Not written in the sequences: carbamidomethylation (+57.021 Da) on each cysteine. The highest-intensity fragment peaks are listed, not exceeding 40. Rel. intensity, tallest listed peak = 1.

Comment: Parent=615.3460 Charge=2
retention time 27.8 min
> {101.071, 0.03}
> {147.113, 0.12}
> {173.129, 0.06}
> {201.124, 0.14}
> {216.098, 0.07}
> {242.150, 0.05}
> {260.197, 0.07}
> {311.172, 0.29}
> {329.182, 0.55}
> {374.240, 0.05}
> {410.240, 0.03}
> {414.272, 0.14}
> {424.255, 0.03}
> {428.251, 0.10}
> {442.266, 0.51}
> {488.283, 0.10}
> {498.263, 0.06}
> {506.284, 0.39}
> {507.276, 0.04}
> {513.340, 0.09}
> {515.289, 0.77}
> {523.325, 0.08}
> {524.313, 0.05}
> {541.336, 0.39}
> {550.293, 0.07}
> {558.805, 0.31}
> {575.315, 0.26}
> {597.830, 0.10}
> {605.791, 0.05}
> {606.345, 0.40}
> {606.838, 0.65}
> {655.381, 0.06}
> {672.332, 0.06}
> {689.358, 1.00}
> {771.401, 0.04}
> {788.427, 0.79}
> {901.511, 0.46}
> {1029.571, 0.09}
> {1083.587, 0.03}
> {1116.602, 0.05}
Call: LSQLVNSNNLK (prob. 0.99)
Calculated mass: 1228.6776 Da | Mass error: -0.1 ppm | Intensity explained: 97% | Cleavages seen: 10 of 10 | Observed mass: 1228.677 Da | Order not fixed by the main ion series: none
Explained peaks: 101.07 Q immonium | 147.11 y1 | 173.13 a2 | 201.12 b2 | 216.10 int(SQ) | 242.15 int(QL) | 260.20 y2 | 311.17 b3-H2O | 329.18 b3 | 374.24 y3 | 414.27 a4 | 424.26 b4-H2O | 428.25 int(SQLV) | 442.27 b4 | 488.28 y4 | 506.28 y9-H2O++ | 513.34 a5 | 515.29 y9++ | 523.33 b5-H2O | 524.31 b5-NH3 | 541.34 b5 | 550.29 y10-NH3++ | 558.81 y10++ | 575.32 y5 | 606.35 p-H2O++ | 606.84 p-NH3++ | 655.38 b6 | 672.33 y6-NH3 | 689.36 y6 | 771.40 y7-NH3 | 788.43 y7 | 901.51 y8 | 1029.57 y9 | 1083.59 b10 | 1116.60 y10

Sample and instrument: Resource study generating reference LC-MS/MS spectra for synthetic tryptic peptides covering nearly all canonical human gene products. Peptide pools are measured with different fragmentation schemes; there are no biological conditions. Tandem mass spectra were obtained by HCD. These are synthetic peptides, not a digest.